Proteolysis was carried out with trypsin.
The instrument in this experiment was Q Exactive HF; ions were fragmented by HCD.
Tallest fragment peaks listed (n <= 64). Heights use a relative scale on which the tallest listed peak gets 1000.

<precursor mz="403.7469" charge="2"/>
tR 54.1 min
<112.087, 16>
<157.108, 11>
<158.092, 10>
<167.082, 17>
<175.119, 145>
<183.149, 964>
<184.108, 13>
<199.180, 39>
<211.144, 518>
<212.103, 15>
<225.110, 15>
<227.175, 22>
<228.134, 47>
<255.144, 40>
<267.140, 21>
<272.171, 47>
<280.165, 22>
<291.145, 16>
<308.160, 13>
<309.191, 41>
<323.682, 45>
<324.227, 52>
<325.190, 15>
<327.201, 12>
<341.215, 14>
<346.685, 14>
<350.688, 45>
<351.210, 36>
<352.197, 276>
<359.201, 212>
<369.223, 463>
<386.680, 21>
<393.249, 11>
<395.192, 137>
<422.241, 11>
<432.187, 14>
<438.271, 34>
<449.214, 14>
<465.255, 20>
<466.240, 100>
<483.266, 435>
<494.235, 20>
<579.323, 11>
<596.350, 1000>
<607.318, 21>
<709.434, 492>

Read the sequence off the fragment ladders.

The precursor at m/z 403.7469, charge 2+, has a neutral mass of 805.479 Da.

y series (read from the C-terminus; start 19.018, water plus a proton):
y1 175.119: +156.101 = R
y2 272.171: +97.052 = P
y3 369.223: +97.052 = P
y4 483.266: +114.043 = N
y5 596.350: +113.084 = L/I
y6 709.434: +113.084 = L/I
Final y -> MH+: 97.05 = P

b ions in order from the N-terminus, measured from a proton (1.007):
b2 211.144: +210.137 = a gap that could be L/I + P
b3 324.227: +113.083 = L/I
b4 438.271: +114.044 = N
Last b ion to whole peptide (MH+, less water): 350.20 = a gap of unknown composition

Record: peptide PLLNPPR, matched; mass 805.481 Da, calculated. The ladders do not distinguish L from I.

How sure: 99%
Fragment annotation: {"y5": 596.35, "a2": 183.15, "b2": 211.14, "y6": 709.43, "y3": 369.22, "y4": 483.27, "y3-NH3": 352.20, "y1": 175.12, "y4-NH3": 466.24, "b3": 324.23, "int. LN": 228.13, "y2": 272.17, "y2-NH3": 255.14, "int. LL-CO": 199.18, "y3-H2O": 351.21, "b4": 438.27, "int. LL": 227.18, "y4-H2O": 465.26, "imm R-NH3": 112.09, "int. NP": 212.10, "int. LLN": 341.22, "int. NP-CO": 184.11, "y1-H2O": 157.11, "int. LNPP": 422.24, "y5-NH3": 579.32, "y1-NH3": 158.09}